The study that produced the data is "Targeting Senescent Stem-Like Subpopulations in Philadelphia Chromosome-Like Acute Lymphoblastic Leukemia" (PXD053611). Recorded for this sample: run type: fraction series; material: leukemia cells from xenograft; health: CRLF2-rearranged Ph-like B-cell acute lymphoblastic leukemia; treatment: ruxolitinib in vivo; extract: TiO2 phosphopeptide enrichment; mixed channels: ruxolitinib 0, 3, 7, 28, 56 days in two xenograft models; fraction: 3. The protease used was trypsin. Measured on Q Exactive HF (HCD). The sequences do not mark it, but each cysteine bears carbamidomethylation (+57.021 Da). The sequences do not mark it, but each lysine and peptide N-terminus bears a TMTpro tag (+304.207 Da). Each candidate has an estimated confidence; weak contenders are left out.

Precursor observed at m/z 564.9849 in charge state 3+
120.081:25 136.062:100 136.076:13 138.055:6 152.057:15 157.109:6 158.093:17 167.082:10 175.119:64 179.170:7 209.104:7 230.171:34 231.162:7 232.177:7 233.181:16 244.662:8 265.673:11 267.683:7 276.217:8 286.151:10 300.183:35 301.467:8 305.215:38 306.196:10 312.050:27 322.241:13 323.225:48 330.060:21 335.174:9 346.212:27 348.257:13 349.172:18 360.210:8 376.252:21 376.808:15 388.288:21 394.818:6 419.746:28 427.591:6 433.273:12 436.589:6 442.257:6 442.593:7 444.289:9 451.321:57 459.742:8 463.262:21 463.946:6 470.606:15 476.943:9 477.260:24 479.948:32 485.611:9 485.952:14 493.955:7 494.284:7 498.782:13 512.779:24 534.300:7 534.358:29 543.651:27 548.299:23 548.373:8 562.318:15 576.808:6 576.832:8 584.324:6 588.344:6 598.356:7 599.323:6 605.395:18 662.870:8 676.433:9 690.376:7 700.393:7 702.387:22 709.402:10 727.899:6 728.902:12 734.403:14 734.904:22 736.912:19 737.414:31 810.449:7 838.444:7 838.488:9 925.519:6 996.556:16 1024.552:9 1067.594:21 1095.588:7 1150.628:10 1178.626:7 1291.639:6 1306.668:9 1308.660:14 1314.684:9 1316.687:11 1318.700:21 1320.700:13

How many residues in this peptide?
Its length is 10 residues.

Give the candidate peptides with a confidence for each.
1. RSGNFSAAM[Oxidation]K, probability 99%

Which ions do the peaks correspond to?
immonium F (120.081); b1^2+ (231.162); b2-18^2+ (265.673); tag ion (305.215); b4^2+ (360.210); y1 (451.321); b6^2+ (477.260); b7^2+ (512.779); y2-64 (534.358); p-64^3+ (543.651); b8^2+ (548.299); b3-17 (588.344); y2 (598.356); y3-64 (605.395); y4-64 (676.433); b4-17 (702.387); a7 (996.556); b7 (1024.552); a8 (1067.594); b8 (1095.588); b9-64 (1178.626)

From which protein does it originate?
Protein SON (Son, Q9QX47), residues 2374 to 2383.

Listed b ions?
b1, b4, b6, b7 and b8.